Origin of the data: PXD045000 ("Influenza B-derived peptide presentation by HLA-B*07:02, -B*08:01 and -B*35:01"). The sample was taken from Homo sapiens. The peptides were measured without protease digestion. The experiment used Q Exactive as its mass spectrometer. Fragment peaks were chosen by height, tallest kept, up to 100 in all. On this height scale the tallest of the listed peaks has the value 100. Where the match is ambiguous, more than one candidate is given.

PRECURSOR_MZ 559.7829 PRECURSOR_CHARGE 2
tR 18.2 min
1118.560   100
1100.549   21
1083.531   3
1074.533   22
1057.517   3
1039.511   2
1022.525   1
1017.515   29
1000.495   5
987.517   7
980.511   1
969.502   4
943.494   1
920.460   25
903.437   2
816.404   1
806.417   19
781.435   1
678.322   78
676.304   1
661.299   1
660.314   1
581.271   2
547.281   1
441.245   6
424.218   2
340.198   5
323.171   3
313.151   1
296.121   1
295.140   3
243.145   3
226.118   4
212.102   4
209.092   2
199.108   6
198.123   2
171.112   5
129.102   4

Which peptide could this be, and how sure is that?
TPNKPSRTSM
Estimated confidence: confident, 99%
Other contenders: n/a

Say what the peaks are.
171.112 is a2, 199.108 is b2, 212.102 is PN internal, 243.145 is NK internal, 295.140 is b3-H2O, 296.121 is b3-NH3, 313.151 is b3, 340.198 is PNK internal, 424.218 is b4-NH3, 441.245 is b4, 581.271 is y5, 660.314 is y6-H2O, 661.299 is y6-NH3, 678.322 is y6, 781.435 is b7, 806.417 is y7, 903.437 is y8-NH3, 920.460 is y8, 969.502 is b9, 1000.495 is y9-NH3, 1017.515 is y9, 1118.560 is parent